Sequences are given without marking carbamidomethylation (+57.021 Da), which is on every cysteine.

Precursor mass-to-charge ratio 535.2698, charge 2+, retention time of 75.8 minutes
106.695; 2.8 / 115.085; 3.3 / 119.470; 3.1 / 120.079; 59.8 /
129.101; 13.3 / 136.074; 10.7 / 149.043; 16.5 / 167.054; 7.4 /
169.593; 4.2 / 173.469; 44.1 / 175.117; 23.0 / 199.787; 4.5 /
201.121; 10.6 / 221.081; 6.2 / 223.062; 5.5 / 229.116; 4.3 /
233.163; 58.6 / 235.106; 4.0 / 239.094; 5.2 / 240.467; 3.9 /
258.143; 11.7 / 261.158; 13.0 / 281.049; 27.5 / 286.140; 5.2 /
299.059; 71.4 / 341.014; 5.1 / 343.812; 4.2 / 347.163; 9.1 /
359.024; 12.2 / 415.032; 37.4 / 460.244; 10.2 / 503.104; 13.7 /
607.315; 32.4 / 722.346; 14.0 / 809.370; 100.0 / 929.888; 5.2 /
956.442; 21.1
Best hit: LFSDFLGDR
Assignment confidence: 99%
PTMs: none
Error: +1.0 ppm
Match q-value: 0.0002
From protein: glutathione transferase (ROHU_018501, A0A498LT46)
Location: 169-177
Neutral mass: 1068.525 Da
Annotation: 175.117: y1, 347.163: y3, 460.244: y4, 607.315: y5, 722.346: y6, 809.370: y7, 956.442: y8, 261.158: b2, 233.163: a2, 235.106: internal FS, 286.140: internal LGD, 120.079: immonium F

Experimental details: Sample from Labeo rohita. Recorded for this sample: material: intestine tissue; treatment: vehicle (PBS injection); time: 48 hours post infection. Proteins were digested with trypsin. Instrument: Orbitrap Fusion, HCD.